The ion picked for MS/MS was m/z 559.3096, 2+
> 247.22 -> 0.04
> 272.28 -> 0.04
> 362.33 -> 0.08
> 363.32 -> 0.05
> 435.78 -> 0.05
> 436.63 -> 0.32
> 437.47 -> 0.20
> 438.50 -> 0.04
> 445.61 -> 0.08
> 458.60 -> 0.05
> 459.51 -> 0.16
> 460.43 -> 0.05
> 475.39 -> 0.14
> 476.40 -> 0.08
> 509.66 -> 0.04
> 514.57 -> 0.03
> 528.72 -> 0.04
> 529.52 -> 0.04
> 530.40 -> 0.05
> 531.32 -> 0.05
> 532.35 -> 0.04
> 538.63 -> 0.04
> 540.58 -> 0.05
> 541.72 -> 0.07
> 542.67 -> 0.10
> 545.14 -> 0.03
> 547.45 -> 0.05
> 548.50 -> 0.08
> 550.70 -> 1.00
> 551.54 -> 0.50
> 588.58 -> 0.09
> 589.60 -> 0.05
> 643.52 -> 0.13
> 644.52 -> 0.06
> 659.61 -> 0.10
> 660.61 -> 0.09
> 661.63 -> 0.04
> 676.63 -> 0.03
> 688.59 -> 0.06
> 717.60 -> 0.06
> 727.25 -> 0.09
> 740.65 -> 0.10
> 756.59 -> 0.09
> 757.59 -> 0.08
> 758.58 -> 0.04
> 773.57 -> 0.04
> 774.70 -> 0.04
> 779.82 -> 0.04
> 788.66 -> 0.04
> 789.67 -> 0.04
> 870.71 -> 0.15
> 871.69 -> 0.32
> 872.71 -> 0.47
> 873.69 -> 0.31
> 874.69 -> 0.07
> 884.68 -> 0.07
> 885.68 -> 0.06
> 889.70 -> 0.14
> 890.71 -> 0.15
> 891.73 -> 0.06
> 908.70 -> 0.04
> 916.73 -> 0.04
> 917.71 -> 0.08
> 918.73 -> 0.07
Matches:
1. LDTEALLQSK (confidence 0.99)
Modified residues: none | Formula: C48H84N12O18 | Calculated monoisotopic mass: 1116.6027 Da | Precursor mass error: +1.8 ppm | Explained intensity: 36% | Cleavages seen: 7 of 9 | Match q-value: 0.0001 | Precursor neutral mass: 1116.605 Da | Stretches of unproven order: L1-D2, S9-K10
Peak annotations:
550.70 p-H2O 2+
436.63 y8-H2O 2+
459.51 b4
475.39 y4
889.70 y8
643.52 b6
659.61 y6
588.58 y5
756.59 b7
362.33 y3
884.68 b8
644.52 b6 13C
530.40 b5
460.43 b4 13C
788.66 y7

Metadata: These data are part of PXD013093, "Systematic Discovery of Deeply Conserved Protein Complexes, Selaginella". Sample source (organism): Selaginella moellendorffii. Sample conditions: run type: fraction series; material: green tissue; extract: native protein extract, size exclusion chromatography; fraction: SEC fraction 20. For digestion, trypsin was used. The instrument was Orbitrap Fusion Lumos. Low-resolution MS/MS; allow 0.5 m/z on fragment masses.